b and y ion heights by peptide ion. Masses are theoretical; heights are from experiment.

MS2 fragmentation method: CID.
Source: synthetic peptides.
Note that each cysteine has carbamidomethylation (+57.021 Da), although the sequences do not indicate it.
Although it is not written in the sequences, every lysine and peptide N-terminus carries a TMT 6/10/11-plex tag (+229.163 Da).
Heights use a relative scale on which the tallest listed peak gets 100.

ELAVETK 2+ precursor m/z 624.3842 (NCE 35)
353.221 3 y4(2+)
359.213 45 b1
376.276 35 y1
388.739 3 y5(2+)
445.281 2 y6(2+)
472.297 32 b2
477.323 44 y2
543.334 46 b3
606.366 100 y3
642.402 30 b4
705.434 37 y4
771.445 42 b5
776.472 39 y5
872.493 11 b6
889.556 31 y6

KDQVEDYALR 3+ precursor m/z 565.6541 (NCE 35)
175.119 5 y1
294.218 4 b1(2+)
351.731 100 b2(2+)
359.240 2 y3
415.760 13 b3(2+)
465.295 8 b4(2+)
522.303 53 y4
529.816 8 b5(2+)
587.428 79 b1
637.330 6 y5
668.861 30 b7(2+)
702.455 2 b2
704.380 34 b8(2+)
760.922 13 b9(2+)
766.373 5 y6
865.441 3 y7
993.500 17 y8
1108.527 2 y9

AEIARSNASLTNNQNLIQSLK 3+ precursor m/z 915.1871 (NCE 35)
301.207 3 b1
376.276 34 y1
385.740 1 b5(2+)
429.256 2 b6(2+)
430.250 13 b2
486.277 4 b7(2+)
489.360 20 y2
521.796 3 b8(2+)
522.834 1 y7(2+)
543.334 9 b3
565.312 7 b9(2+)
576.392 51 y3
586.864 2 y8(2+)
614.371 7 b4
621.854 11 b10(2+)
643.885 2 y9(2+)
672.378 8 b11(2+)
700.907 2 y10(2+)
704.450 76 y4
729.399 14 b12(2+)
751.430 3 y11(2+)
770.472 7 b5
786.421 25 b13(2+)
807.972 2 y12(2+)
817.534 70 y5
850.450 41 b14(2+)
851.488 40 y13(2+)
857.504 5 b6
887.007 5 y14(2+)
907.471 1 b15(2+)
930.619 24 y6
944.029 2 y15(2+)
964.013 78 b16(2+)
971.547 6 b7
987.544 1 y16(2+)
1020.555 100 b17(2+)
1042.584 12 b8
1044.661 28 y7
1065.595 6 y17(2+)
1084.585 55 b18(2+)
1101.114 5 y18(2+)
1128.101 10 b19(2+)
1129.616 10 b9
1157.656 23 y19(2+)
1172.720 9 y8
1184.643 15 b20(2+)
1222.177 13 y20(2+)
1242.700 16 b10
1286.763 21 y9
1343.748 8 b11
1400.806 4 y10
1457.791 7 b12
1501.854 3 y11
1571.834 4 b13
1699.892 3 b14
1701.970 2 y13
1813.935 2 b15
1927.019 1 b16

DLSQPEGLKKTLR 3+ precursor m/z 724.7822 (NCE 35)
288.203 1 y2
345.197 37 b1
389.251 3 y3
458.281 11 b2
545.313 14 b3
552.387 7 y5(2+)
608.929 11 y6(2+)
637.440 73 y7(2+)
673.372 100 b4
701.961 8 y8(2+)
713.919 12 b9(2+)
746.509 8 y4
750.487 63 y9(2+)
770.425 5 b5
814.517 11 y10(2+)
858.033 40 y11(2+)
892.548 12 b10(2+)
899.467 38 b6
914.575 97 y12(2+)
943.072 7 b11(2+)
956.489 7 b7
999.614 64 b12(2+)
1069.573 3 b8
1103.766 7 y5
1273.872 4 y7
1499.967 4 y9

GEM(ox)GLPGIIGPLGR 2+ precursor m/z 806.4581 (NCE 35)
416.234 20 b2
499.299 20 y5
733.375 60 b5
879.541 100 y9
1049.647 40 y11